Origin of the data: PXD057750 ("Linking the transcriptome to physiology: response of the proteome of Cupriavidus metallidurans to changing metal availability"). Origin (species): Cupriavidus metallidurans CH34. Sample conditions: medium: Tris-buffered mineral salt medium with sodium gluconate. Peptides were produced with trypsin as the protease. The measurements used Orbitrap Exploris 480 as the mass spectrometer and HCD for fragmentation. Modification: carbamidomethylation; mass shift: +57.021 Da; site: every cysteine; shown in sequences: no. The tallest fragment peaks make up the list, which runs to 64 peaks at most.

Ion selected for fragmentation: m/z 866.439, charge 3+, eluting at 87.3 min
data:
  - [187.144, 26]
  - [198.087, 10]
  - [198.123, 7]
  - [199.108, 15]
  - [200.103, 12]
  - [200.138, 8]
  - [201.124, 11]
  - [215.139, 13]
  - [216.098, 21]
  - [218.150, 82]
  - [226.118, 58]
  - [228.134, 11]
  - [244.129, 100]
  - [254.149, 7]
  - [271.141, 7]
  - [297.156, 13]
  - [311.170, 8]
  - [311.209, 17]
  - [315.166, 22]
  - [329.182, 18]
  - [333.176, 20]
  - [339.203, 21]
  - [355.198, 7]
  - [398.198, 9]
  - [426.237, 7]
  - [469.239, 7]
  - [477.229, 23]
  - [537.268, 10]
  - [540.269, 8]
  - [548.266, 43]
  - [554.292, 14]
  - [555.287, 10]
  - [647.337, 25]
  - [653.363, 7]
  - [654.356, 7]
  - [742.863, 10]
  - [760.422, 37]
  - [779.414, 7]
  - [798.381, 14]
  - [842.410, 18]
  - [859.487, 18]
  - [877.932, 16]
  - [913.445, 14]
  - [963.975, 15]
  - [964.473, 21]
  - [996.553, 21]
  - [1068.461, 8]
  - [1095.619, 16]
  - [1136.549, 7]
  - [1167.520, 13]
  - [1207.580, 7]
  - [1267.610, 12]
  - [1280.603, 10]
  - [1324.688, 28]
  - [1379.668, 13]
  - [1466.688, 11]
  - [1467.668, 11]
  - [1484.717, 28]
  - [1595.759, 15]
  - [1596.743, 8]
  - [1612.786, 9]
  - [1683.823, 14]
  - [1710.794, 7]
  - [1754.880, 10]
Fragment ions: 218.150 = y2, 333.176 = y3, 477.229 = y5, 548.266 = y6, 647.337 = y7, 760.422 = y8, 859.487 = y9, 996.553 = y10, 1095.619 = y11, 1324.688 = y14, 1484.717 = y15, 742.863 = y15^2, 1612.786 = y16, 1683.823 = y17, 842.410 = y17^2, 1754.880 = y18, 877.932 = y18^2, 913.445 = y19^2, 963.975 = y20^2, 244.129 = b3, 200.138 = y2-H2O, 201.124 = y2-NH3, 315.166 = y7-H2O^2, 1466.688 = y15-H2O, 1467.668 = y15-NH3, 1595.759 = y16-NH3, 798.381 = y16-NH3^2, 226.118 = b3-H2O, 339.203 = b4-H2O, 554.292 = b6-H2O, 555.287 = b6-NH3, 653.363 = b7-H2O, 654.356 = b7-NH3, 187.144 = internal-TL-CO, 198.087 = internal-NT-H2O, 200.103 = internal-AQ, 215.139 = internal-TL, 216.098 = internal-NT, 228.134 = internal-LN, 271.141 = internal-AAQ, 311.170 = internal-TLN-H2O, 329.182 = internal-TLN, 964.473 = y20^2+i
Match: AATLNTVTAAAQCGGDVHVLVAGSN[Deamidated]AK, 99%
Modifications: deamidation on N25; Elemental formula: C108H181N33O39S; Share of listed intensity explained: 82%; Bond coverage: 17 of 26